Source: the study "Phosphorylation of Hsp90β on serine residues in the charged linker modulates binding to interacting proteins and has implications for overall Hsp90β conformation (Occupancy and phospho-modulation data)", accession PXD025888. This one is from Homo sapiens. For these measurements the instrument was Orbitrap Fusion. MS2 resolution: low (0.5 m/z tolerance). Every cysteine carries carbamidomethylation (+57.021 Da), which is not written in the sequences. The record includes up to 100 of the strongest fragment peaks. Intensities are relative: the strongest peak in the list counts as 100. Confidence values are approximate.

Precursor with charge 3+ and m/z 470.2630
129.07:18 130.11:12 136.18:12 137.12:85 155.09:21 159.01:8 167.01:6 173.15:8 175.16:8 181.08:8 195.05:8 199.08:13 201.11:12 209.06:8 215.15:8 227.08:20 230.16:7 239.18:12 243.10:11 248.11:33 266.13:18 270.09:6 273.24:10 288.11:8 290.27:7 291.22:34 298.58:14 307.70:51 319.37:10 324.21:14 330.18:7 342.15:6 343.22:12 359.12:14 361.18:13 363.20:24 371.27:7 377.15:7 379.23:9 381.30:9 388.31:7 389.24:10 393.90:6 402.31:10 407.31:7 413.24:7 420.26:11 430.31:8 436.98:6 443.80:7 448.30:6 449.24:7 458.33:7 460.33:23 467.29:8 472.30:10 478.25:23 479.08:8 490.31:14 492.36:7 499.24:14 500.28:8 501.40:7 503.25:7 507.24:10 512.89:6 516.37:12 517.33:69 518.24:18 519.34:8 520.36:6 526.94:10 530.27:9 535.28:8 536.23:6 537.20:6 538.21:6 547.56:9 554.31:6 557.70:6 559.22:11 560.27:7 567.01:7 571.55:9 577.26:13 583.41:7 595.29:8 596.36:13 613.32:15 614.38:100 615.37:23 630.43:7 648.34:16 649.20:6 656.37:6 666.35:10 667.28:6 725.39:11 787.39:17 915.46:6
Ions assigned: 155.09 = y1 +K(+8.01); 291.22 = y2 +K(+8.01); 420.26 = y3 +E; 517.33 = y4 +P; 614.38 = y5 +P; 307.70 = y5++; 266.13 = b2 +EK(+8.01); 379.23 = b3 +L; 595.29 = b5 +ES; 666.35 = b6 +A; 137.12 = y1-H2O; 273.24 = y2-H2O; 596.36 = y5-H2O; 248.11 = b2-H2O; 361.18 = b3-H2O; 490.31 = b4-H2O; 577.26 = b5-H2O; 648.34 = b6-H2O; 518.24 = y4 13C; 615.37 = y5 13C; 649.20 = b6-H2O 13C
Candidate sequences:
* EK(+8.01)LESAEPPEK(+8.01)K(+8.01) | 0.99
Modified residues: a heavy SILAC label on K2, a heavy SILAC label on K11 and a heavy SILAC label on K12
Chemical formula: C42[13C]18H101N9[15N]6O22
Calculated mass: 1407.7672 Da
Mass error: +0.0 ppm
Explained intensity: 44%
Bond coverage: 9 of 11
Taxon: Homo sapiens
Precursor neutral mass: 1407.767 Da
Residues the ladder does not order: E1-K2, E4-S5